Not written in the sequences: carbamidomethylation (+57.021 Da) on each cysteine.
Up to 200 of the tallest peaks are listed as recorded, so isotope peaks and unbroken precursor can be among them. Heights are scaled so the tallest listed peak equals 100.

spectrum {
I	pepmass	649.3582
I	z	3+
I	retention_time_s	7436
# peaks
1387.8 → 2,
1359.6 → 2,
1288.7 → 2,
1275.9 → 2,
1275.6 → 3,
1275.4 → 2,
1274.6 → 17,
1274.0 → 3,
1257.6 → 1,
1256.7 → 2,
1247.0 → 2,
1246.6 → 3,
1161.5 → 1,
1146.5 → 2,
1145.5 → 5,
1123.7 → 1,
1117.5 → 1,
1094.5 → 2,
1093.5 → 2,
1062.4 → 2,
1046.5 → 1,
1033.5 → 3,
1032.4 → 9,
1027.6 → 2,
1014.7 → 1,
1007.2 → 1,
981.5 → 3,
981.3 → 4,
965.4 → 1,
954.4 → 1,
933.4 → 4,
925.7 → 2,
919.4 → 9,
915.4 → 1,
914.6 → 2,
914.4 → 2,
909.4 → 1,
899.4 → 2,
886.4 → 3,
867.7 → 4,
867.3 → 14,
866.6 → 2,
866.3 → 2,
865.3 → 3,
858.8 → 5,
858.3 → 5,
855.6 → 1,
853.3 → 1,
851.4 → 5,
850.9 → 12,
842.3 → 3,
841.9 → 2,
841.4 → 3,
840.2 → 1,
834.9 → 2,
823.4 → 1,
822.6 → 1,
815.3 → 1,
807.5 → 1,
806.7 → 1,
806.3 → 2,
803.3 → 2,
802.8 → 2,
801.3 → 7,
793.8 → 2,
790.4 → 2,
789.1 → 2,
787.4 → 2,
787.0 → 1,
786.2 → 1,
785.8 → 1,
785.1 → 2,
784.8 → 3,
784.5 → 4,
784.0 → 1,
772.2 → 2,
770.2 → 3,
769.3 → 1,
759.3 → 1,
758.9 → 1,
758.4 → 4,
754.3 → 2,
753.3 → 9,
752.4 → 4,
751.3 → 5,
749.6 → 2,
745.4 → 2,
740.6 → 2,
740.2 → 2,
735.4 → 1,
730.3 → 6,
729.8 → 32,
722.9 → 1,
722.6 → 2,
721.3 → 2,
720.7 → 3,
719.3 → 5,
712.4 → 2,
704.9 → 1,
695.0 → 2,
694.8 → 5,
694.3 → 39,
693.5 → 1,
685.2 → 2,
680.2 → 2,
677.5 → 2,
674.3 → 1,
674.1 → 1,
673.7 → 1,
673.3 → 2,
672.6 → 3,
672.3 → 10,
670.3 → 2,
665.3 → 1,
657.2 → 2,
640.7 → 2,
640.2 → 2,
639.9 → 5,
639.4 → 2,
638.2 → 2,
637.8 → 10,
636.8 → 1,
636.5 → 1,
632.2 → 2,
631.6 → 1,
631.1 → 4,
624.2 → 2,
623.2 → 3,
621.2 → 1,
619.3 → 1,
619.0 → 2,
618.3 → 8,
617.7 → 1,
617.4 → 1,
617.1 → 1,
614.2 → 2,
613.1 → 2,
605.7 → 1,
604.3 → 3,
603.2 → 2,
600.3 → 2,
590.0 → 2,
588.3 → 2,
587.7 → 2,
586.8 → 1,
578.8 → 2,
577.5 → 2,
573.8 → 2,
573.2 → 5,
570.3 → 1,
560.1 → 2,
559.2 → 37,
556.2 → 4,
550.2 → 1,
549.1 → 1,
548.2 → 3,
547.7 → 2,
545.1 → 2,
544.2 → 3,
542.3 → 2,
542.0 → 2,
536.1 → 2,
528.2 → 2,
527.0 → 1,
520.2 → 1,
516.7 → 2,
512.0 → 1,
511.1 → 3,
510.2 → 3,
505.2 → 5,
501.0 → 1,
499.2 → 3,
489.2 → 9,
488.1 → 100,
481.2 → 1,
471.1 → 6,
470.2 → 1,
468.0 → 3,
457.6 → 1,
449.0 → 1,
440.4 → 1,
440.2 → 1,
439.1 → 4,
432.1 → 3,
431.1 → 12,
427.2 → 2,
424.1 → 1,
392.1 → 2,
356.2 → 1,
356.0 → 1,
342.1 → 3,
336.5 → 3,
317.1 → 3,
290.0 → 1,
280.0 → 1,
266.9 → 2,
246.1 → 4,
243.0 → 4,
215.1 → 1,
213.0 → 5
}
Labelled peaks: y5 (672.3), y12++ (729.8), b2 +EI (243.0), b5 +GTS (488.1), b12 (1274.6), b12++ (637.8), b8++ or y7++ (431.1), b5 isotope (489.2)
Top candidate: EIGTSDKEILTSRIIDR
Probability correct: 70%
Neutral mass: 1945.053 Da

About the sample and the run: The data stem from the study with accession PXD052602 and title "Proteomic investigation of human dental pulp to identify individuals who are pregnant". The origin of the sample is Homo sapiens. Recorded for this sample: material: dental pulp. The digesting enzyme was trypsin. Setup: LTQ Orbitrap Elite, CID. Fragment tolerance: 0.5 m/z.